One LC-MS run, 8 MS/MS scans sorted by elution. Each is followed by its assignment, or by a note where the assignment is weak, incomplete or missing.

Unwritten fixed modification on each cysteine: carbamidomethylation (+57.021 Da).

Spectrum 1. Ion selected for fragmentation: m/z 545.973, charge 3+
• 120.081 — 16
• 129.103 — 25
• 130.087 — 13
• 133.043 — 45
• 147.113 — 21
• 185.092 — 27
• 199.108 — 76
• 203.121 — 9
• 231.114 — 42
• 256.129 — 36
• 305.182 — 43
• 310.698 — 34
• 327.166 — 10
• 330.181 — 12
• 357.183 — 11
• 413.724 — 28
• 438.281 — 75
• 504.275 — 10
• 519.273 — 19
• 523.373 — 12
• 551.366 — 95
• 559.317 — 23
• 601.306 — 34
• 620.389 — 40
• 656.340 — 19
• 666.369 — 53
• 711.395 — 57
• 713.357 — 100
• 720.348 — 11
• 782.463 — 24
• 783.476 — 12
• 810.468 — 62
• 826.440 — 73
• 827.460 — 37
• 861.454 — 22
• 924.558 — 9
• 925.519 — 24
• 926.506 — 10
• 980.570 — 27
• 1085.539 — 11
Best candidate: RAPIICVLGHVDTGK (confidence 99%)
Precursor neutral mass: 1634.897 Da
Order not shown by the fragments: R1-I4, V11-D12, T13-G14
What each peak is: 129.103 y1-H2O | 130.087 y1-NH3 | 133.043 immonium C(cam) | 147.113 y1 | 305.182 y3 | 357.183 y7++ | 413.724 y8++ | 438.281 b4 | 519.273 y5 | 523.373 a5 | 551.366 b5 | 559.317 b10++ | 656.340 y6 | 666.369 b12++ | 711.395 b6 | 713.357 y7 | 810.468 b7 | 826.440 y8 | 925.519 y9 | 980.570 b9 | 1085.539 y10

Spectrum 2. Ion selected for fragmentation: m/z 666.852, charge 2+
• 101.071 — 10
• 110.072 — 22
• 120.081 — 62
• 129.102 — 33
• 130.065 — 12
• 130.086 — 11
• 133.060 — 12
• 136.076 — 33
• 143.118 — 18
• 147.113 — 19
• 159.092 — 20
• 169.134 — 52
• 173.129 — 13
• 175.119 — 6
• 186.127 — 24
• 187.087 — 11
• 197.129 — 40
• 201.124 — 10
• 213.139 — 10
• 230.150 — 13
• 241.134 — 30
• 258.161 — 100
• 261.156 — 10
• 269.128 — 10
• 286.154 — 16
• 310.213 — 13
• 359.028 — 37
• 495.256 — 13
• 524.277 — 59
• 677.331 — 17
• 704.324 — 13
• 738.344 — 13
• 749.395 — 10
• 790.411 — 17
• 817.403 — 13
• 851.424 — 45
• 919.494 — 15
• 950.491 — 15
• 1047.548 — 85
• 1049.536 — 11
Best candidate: WVPVLQDFSNK (confidence 99%)
Precursor neutral mass: 1331.689 Da
Order not shown by the fragments: W1-V2, Q6-D7, F8-S9
What each peak is: 101.071 immonium Q | 120.081 immonium F | 129.102 y1-H2O | 130.086 y1-NH3 | 147.113 y1 | 159.092 immonium W | 169.134 internal VP-CO | 197.129 internal VP | 258.161 a2 | 261.156 y2 | 286.154 b2 | 310.213 internal PVL | 495.256 y4 | 524.277 y9++ | 738.344 y6 | 851.424 y7 | 950.491 y8 | 1047.548 y9

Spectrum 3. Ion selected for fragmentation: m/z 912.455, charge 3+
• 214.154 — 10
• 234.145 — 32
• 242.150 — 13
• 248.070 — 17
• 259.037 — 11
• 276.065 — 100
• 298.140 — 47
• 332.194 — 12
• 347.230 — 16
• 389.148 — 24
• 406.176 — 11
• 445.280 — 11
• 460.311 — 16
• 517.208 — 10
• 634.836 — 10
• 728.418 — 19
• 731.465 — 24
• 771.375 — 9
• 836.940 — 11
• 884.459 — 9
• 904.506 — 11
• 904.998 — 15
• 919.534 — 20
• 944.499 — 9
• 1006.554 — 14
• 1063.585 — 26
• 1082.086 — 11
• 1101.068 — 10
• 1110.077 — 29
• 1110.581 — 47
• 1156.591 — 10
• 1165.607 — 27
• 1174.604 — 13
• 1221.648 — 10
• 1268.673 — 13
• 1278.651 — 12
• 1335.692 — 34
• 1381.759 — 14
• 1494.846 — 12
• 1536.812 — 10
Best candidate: DCLQGFQLTHSLGGGTGSGMGTLLLSK (confidence 50%) / DCLQGFQLTHSLGGGTGSGMGTLLISK (confidence 50%)
Leucine and isoleucine cannot be told apart here.
Precursor neutral mass: 2734.343 Da
What each peak is for the first candidate: 214.154 internal LQ-CO | 234.145 y2 | 242.150 internal LQ | 248.070 a2 | 276.065 b2 | 347.230 y3 | 389.148 b3 | 460.311 y4 | 517.208 b4 | 731.465 y7 | 836.940 y18++ | 919.534 y9 | 1006.554 y10 | 1063.585 y11 | 1101.068 y23-H2O++ | 1110.077 y23++ | 1110.581 y23++ M+1 | 1165.607 y24-NH3++ | 1221.648 y13 | 1335.692 y15

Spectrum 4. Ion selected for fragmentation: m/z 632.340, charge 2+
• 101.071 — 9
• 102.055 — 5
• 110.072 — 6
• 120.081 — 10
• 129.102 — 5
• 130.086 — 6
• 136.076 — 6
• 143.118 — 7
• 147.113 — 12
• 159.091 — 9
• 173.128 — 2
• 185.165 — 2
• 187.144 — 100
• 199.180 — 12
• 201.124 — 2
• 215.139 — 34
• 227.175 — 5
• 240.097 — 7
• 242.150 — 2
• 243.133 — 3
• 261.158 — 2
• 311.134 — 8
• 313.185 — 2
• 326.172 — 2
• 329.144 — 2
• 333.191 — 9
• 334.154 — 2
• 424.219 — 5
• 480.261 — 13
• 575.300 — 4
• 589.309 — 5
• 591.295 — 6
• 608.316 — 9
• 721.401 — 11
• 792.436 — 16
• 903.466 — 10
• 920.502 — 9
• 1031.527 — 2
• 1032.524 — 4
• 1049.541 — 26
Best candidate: TLEQALQFWK (confidence 99%)
Precursor neutral mass: 1262.665 Da
Order not shown by the fragments: T1-L2
What each peak is: 101.071 immonium Q | 102.055 immonium E | 120.081 immonium F | 129.102 y1-H2O | 130.086 y1-NH3 | 147.113 y1 | 159.091 immonium W | 187.144 a2 | 215.139 b2 | 242.150 internal LQ | 243.133 internal LE | 311.134 internal EQA-H2O | 313.185 internal QAL | 326.172 b3-H2O | 329.144 internal EQA | 333.191 y2 | 334.154 internal FW | 480.261 y3 | 575.300 internal LQFW | 591.295 y4-NH3 | 608.316 y4 | 721.401 y5 | 792.436 y6 | 903.466 y7-NH3 | 920.502 y7 | 1031.527 y8-H2O | 1032.524 y8-NH3 | 1049.541 y8

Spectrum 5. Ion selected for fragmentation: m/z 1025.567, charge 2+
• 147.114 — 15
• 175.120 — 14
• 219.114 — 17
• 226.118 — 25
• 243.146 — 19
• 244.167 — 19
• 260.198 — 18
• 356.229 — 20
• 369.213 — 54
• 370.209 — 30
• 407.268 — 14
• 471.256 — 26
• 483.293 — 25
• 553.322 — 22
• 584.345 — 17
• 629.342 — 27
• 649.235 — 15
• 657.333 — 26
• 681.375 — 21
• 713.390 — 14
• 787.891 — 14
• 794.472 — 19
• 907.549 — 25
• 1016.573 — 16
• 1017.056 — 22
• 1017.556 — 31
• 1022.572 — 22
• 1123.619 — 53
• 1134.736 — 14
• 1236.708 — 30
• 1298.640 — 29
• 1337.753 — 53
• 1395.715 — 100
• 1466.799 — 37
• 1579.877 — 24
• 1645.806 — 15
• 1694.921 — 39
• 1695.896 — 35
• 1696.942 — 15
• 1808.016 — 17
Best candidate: NKLDLETLTDILQHQIR (confidence 99%)
Precursor neutral mass: 2049.119 Da
Order not shown by the fragments: N1-K2, H14-I16
What each peak is: 175.120 y1 | 226.118 b2-NH3 | 243.146 b2 | 356.229 b3 | 471.256 b4 | 553.322 y4 | 584.345 b5 | 681.375 y5 | 713.390 b6 | 794.472 y6 | 907.549 y7 | 1016.573 precursor-H2O++ | 1017.056 precursor-NH3++ | 1017.556 precursor-NH3++ M+1 | 1022.572 y8 | 1123.619 y9 | 1236.708 y10 | 1337.753 y11 | 1466.799 y12 | 1579.877 y13 | 1694.921 y14 | 1808.016 y15

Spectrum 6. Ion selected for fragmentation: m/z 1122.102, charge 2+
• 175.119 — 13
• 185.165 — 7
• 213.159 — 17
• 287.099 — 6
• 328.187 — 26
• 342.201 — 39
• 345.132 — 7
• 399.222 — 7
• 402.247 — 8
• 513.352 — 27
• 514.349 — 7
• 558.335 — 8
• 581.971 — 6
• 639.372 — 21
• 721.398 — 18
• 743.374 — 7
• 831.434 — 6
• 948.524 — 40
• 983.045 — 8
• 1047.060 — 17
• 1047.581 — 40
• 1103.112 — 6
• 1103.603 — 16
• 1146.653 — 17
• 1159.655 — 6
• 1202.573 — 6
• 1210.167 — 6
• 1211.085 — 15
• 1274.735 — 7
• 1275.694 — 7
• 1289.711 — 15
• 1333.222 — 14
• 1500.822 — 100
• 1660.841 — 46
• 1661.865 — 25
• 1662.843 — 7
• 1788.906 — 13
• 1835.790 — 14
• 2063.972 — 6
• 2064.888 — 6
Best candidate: LVEIQCPEQVVGGIYGVLNR (confidence 99%)
Precursor neutral mass: 2242.189 Da
Order not shown by the fragments: L1-V2, P7-E8, G12-I14, G16-V17, L18-N19
What each peak is: 175.119 y1 | 185.165 a2 | 213.159 b2 | 342.201 b3 | 402.247 y3 | 558.335 y5 | 721.398 y6 | 743.374 b6 | 948.524 y9 | 1047.581 y10 | 1146.653 y11 | 1274.735 y12 | 1500.822 y14 | 1660.841 y15 | 1788.906 y16

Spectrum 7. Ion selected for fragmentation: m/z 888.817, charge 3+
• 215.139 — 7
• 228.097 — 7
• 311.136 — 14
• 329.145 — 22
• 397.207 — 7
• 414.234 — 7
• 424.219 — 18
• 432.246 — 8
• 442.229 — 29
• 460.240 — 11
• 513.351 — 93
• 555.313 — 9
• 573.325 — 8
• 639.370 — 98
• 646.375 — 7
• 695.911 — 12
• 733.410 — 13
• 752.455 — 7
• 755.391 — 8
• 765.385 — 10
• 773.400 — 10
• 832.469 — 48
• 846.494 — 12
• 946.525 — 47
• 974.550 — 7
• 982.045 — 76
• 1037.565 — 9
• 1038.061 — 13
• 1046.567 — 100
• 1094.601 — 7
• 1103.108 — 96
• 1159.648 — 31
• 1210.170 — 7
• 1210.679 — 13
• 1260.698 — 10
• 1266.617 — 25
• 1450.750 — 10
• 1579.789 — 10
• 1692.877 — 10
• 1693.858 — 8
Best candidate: SGTTLLEALDCILPPTRPTDKPLR (confidence 99%)
Precursor neutral mass: 2663.429 Da
Order not shown by the fragments: S1-G2, L9-D10, P14-D20, K21-R24
What each peak is: 215.139 internal TL | 228.097 b3-H2O | 329.145 b4-H2O | 432.246 a5 | 442.229 b5-H2O | 460.240 b5 | 513.351 y4 | 555.313 b6-H2O | 573.325 b6 | 639.370 y11++ | 695.911 y12++ | 752.455 y13++ | 755.391 b8-H2O | 773.400 b8 | 832.469 y14++ | 946.525 y16++ | 982.045 y17++ | 1037.565 y18-H2O++ | 1038.061 y18-NH3++ | 1046.567 y18++ | 1094.601 y19-NH3++ | 1103.108 y19++ | 1159.648 y20++ | 1210.170 y21++ | 1210.679 y21++ M+1 | 1260.698 y22++

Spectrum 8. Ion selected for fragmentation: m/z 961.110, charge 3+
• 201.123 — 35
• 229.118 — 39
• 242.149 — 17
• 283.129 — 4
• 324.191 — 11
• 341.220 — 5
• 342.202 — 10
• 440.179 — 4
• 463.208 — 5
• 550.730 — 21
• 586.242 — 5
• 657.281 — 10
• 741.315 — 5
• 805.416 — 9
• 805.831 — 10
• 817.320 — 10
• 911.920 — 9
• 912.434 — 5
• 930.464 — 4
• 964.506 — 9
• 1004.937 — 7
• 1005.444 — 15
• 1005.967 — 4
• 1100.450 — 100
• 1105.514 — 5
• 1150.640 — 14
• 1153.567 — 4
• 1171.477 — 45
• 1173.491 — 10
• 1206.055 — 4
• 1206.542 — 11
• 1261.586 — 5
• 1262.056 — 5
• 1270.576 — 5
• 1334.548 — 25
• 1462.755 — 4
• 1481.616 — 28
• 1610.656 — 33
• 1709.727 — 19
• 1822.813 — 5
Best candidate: EVIQSDSLWLVEFYAPWCGHCQR picked at isotope +1 (confidence 70%) / EVIQ(+0.98)SDSLWLVEFYAPWCGHCQR (confidence 20%)
The 1 Da shift has two readings: isotope or deamidation.
Precursor neutral mass: 2880.308 Da (M+1 peak)
What each peak is for the first candidate: 201.123 a2 | 229.118 b2 | 242.149 internal IQ | 324.191 b3-H2O | 341.220 internal VIQ | 342.202 b3 | 440.179 internal EFY | 463.208 y3 | 550.730 y8++ | 586.242 y9++ | 657.281 y5 | 741.315 y11++ | 805.831 y12++ | 817.320 y6 | 911.920 y14++ | 1004.937 y15++ | 1005.444 y15++ M+1 | 1100.450 y8 | 1171.477 y9 | 1206.055 y19++ | 1334.548 y10 | 1481.616 y11 | 1610.656 y12 | 1709.727 y13 | 1822.813 y14

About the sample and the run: Species: Homo sapiens. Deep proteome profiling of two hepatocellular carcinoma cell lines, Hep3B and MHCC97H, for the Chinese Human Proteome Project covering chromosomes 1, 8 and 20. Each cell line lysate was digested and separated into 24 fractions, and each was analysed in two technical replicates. Recorded for this sample: run type: fraction series; strain: Hep3B; material: cells; health: hepatocellular carcinoma; method: Q Exactive, data-dependent LC-MS/MS; fraction: fraction 16. Fragmentation was done with HCD.